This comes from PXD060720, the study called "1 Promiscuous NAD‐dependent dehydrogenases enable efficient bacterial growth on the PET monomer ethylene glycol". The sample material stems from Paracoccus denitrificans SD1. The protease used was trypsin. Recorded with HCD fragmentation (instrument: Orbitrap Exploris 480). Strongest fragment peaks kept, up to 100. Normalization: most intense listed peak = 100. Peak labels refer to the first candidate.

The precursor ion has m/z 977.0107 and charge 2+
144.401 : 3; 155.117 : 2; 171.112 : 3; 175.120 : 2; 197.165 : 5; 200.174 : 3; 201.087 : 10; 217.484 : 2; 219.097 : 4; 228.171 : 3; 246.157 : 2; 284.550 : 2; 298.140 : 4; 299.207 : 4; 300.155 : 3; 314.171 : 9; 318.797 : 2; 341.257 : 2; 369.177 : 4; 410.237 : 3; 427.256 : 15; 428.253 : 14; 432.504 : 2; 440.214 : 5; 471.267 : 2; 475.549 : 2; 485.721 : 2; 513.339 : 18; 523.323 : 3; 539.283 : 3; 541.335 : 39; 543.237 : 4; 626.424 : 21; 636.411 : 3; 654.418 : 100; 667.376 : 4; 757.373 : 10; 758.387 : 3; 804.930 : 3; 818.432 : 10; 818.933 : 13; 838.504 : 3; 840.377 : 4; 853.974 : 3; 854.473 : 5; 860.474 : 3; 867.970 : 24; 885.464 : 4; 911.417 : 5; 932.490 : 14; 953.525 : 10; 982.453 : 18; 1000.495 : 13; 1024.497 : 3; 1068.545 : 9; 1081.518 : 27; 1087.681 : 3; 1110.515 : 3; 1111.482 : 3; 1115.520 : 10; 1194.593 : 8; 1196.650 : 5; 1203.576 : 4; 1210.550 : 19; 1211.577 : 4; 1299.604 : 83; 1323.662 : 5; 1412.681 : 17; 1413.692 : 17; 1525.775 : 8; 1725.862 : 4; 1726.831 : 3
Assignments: {"y_2": 219.097, "y_8": 757.373, "y_9": 885.464, "y_10": 1000.495, "y_11": 1115.520, "y_13": 1299.604, "y_14": 1412.681, "y_15": 1525.775, "y_17": 1725.862, "b_2": 228.171, "b_3": 299.207, "b_4": 428.253, "b_5": 541.335, "b_6": 654.418, "b_8": 838.504, "b_9": 953.525, "b_10": 1068.545, "b_11": 1196.650, "b_16++": 818.432, "b_17++": 867.970, "b_18++": 932.490, "y_2-H2O": 201.087, "y_3-H2O": 300.155, "b_4-H2O": 410.237, "b_5-H2O": 523.323, "b_6-H2O": 636.411, "a_2": 200.174, "a_5": 513.339, "a_6": 626.424, "int. VA": 171.112, "int. PAE": 298.140, "int. AEI": 314.171, "int. PAEA": 369.177, "int. AEIL": 427.256, "int. PAEAA": 440.214, "int. PAEAAV": 539.283, "int. PSN[+0.9840]DK": 543.237, "b_16++ isotope": 818.933, "y_14 isotope": 1413.692}
Matches:
1. KVAEILPSN[+0.9840]DKPAEAAVEA (confidence 99%)
Mods: deamidation on N9; Error: -1.7 ppm; Cleavages seen: 12 of 18; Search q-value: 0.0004; Source protein: Small ribosomal subunit protein uS5 (rpsE, A1B044); Location: 170-188; Neutral mass: 1952.007 Da; Order not fixed by the main ion series: K1-V2, P7-S8, P12-A16